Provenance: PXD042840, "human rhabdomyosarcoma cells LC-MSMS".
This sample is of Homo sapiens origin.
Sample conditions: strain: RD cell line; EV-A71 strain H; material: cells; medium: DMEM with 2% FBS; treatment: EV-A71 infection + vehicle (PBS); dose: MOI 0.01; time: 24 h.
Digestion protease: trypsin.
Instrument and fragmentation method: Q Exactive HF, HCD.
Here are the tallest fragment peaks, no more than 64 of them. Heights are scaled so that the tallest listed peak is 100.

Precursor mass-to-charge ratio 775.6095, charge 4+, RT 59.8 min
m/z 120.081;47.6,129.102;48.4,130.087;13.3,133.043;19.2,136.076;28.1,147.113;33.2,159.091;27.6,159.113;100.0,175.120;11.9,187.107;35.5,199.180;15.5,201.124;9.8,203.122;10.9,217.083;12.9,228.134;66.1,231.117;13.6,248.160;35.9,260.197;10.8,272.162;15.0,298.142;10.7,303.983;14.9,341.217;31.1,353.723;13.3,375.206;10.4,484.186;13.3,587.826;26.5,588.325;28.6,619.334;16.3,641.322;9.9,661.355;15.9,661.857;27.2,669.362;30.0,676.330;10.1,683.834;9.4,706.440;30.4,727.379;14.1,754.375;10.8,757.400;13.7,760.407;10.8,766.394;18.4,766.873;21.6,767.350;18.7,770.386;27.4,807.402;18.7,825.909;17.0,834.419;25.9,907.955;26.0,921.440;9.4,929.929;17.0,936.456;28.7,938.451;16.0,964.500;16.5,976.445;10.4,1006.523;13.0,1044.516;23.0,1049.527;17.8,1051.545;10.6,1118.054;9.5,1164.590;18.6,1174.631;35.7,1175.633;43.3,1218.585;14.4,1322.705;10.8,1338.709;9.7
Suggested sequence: SVTDC(+57.02)TSNFC(+57.02)LFQSN(+0.98)SKDLLFRDDTK - fairly high, 85%
Elemental formula: C131H203N35O48S2 | Theoretical neutral mass: 3098.3961 Da | Backbone bonds with an ion: 11 of 25 | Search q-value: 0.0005 | Precursor neutral mass: 3098.409 Da
Peak annotations: y1 +K 147.113, y2 +T 248.160, y11^2+ 669.362, y13^2+ +SN(+0.98) 770.386, y14^2+ +Q 834.419, y15^2+ +F 907.955, y16^2+ +L 964.500, y17^2+ +C(+57.02) 1044.516, y18^2+ +F 1118.054, y20^2+ +SN 1218.585, b2 +SV 187.107, y1-H2O 129.102, y1-NH3 130.087, y14-NH3^2+ 825.909, a2 159.113, Imm-F 120.081, Imm-C(cam) 133.043